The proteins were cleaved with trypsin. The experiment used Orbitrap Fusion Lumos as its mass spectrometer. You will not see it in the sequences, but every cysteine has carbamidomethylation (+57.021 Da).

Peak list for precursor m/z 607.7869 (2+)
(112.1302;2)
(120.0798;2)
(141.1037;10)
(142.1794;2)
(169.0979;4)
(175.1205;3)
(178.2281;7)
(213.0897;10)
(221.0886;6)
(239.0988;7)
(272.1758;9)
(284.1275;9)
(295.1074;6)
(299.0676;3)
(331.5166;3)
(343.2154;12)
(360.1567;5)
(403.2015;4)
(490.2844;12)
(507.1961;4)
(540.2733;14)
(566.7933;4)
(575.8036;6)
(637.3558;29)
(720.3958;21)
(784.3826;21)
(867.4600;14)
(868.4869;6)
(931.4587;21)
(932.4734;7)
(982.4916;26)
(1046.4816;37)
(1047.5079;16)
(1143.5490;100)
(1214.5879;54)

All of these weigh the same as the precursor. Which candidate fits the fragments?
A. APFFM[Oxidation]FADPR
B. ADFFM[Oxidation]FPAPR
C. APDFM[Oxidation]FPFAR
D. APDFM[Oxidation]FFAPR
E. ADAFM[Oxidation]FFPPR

The answer is D, APDFM[Oxidation]FFAPR. Totals of matched b and y ions: 5 for A, 4 for B, 9 for C, 11 for D and 3 for E.

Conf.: 99%
Peaks accounted for: [(120.0798, "immonium F"), (141.1037, "a2"), (169.0979, "b2"), (175.1205, "y1"), (213.0897, "internal PD"), (272.1758, "y2"), (284.1275, "b3"), (343.2154, "y3"), (360.1567, "internal PDF"), (490.2844, "y4"), (507.1961, "internal PDFM[Oxidation]"), (637.3558, "y5"), (720.3958, "y6-CH4SO"), (784.3826, "y6"), (867.4600, "y7-CH4SO"), (931.4587, "y7"), (982.4916, "y8-CH4SO"), (1046.4816, "y8"), (1143.5490, "y9"), (1214.5879, "prec")]